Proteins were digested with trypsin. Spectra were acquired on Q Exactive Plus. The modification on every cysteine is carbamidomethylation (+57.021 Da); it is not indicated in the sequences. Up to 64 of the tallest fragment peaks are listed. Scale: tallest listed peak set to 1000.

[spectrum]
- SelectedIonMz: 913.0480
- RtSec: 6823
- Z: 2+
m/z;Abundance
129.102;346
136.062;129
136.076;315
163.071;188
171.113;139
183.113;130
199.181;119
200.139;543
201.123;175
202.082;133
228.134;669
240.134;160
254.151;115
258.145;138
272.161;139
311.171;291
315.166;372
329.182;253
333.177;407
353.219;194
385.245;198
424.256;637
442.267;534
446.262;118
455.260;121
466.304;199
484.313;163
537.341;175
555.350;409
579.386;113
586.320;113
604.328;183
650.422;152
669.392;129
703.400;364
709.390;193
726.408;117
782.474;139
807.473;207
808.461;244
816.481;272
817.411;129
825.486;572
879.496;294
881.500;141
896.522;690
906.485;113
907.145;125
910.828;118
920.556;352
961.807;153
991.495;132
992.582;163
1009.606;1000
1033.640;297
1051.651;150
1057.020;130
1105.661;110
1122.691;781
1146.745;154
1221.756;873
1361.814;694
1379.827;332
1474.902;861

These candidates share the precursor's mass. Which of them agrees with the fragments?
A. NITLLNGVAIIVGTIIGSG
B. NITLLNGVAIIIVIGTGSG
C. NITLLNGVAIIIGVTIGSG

NITLLNGVAIIVGTIIGSG, choice A.

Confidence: 99%
Peak assignments:
y2	163.071
y4	333.177
y5	446.262
y7	604.328
y8	703.400
y9	816.481
b2	228.134
b3	329.182
b4	442.267
b5	555.350
b6	669.392
b7	726.408
b8	825.486
b9	896.522
b10	1009.606
b11	1122.691
b12	1221.756
b14	1379.827
y3-H2O	202.082
y4-H2O	315.166
y7-H2O	586.320
b3-H2O	311.171
b4-H2O	424.256
b5-H2O	537.341
b7-NH3	709.390
b8-H2O	807.473
b8-NH3	808.461
b9-NH3	879.496
b10-NH3	992.582
b11-NH3	1105.661
b14-H2O	1361.814
b15-H2O	1474.902
a2	200.139
VA internal	171.113
VGT-H2O internal	240.134
GTI-H2O internal	254.151
VGT internal	258.145
GTI internal	272.161
GTII internal	385.245